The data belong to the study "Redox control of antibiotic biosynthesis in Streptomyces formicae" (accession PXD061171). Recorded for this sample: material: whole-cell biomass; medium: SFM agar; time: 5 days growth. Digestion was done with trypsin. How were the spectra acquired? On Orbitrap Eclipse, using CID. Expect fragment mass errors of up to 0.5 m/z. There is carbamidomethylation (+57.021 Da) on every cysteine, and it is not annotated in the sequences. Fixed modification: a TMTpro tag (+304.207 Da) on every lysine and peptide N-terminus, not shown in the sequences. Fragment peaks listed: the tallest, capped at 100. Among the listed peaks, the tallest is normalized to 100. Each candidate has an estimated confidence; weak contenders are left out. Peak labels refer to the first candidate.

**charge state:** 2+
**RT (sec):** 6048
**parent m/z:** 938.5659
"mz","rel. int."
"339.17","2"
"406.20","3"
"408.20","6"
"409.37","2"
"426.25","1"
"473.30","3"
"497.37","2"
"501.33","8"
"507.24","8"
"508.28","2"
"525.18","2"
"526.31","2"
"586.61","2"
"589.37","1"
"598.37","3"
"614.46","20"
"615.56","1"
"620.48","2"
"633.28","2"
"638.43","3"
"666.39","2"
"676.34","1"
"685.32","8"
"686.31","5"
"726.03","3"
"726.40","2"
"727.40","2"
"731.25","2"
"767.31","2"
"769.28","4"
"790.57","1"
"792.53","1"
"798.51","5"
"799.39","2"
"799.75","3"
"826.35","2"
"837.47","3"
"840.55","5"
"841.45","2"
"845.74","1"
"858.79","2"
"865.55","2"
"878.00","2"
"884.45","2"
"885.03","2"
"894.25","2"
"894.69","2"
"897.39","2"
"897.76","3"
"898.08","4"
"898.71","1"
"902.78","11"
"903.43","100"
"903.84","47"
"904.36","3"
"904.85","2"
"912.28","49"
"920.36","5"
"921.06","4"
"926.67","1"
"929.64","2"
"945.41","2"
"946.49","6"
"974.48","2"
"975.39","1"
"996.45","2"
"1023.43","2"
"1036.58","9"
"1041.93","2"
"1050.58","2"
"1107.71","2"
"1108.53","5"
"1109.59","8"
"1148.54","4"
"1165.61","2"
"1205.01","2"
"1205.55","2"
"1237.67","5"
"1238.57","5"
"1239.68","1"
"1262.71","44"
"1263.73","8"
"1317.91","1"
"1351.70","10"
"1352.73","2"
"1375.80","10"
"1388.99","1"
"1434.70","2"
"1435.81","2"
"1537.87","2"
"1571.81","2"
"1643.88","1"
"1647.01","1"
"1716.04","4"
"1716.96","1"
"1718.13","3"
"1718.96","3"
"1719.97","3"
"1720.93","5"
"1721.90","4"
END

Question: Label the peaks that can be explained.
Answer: y(10) = 1036.58; y(12) +PE = 1262.71; y(13) +L = 1375.80; b(2) +PV = 501.33; b(3) +L = 614.46; b(5) +PE = 840.55; b(7) +PL = 1050.58; b(8) +G = 1107.71; y(11)-NH3 = 1148.54; a(2) = 473.30; b(3) M+1 = 615.56; b(5) M+1 = 841.45; y(12) M+1 = 1263.73

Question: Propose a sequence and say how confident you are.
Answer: PVLPEPLGPLAELAR
Chance of being right: 99%
Could also be: nothing close